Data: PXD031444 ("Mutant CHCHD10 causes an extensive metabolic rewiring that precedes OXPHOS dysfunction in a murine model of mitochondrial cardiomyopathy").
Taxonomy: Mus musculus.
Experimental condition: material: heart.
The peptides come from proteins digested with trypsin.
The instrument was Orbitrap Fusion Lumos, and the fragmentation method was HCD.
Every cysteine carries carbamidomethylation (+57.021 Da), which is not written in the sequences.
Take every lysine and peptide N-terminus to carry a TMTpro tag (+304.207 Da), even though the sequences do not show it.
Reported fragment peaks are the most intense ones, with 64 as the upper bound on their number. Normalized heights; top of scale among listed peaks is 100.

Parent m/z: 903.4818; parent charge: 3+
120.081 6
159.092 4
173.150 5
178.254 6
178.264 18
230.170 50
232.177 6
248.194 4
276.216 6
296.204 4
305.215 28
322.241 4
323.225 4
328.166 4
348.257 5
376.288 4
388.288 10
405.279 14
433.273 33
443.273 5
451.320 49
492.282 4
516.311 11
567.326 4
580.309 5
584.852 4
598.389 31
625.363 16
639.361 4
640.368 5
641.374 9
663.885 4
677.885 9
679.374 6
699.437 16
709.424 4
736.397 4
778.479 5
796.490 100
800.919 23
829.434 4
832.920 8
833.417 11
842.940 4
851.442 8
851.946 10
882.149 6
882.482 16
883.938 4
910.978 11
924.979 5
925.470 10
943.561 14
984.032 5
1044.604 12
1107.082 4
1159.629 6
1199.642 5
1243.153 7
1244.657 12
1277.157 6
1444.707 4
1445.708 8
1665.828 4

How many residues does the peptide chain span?
15 residues long.

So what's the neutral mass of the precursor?
The expression (m/z − 1.00728) × 3 evaluates to 2707.424 Da.

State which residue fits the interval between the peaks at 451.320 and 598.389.
Gap: 147.069 | Match: phenylalanine (F) | Residue mass: 147.068

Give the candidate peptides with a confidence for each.
QM(ox)YGKGEMDTFPTFK (0.98)

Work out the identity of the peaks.
imm(F) = 120.081, tag ion = 305.215, a1 = 405.279, b1 = 433.273, y1 = 451.320, b2-CH4SO = 516.311, b2 = 580.309, y2 = 598.389, b3-CH4SO = 679.374, y3 = 699.437, b4-CH4SO = 736.397, y4-H2O = 778.479, y4 = 796.490, b9(2+) = 832.920, b9(2+) iso1 = 833.417, p-CH4SO(3+) = 882.149, p-CH4SO(3+) iso1 = 882.482, y5 = 943.561, y6 = 1044.604, y7 = 1159.629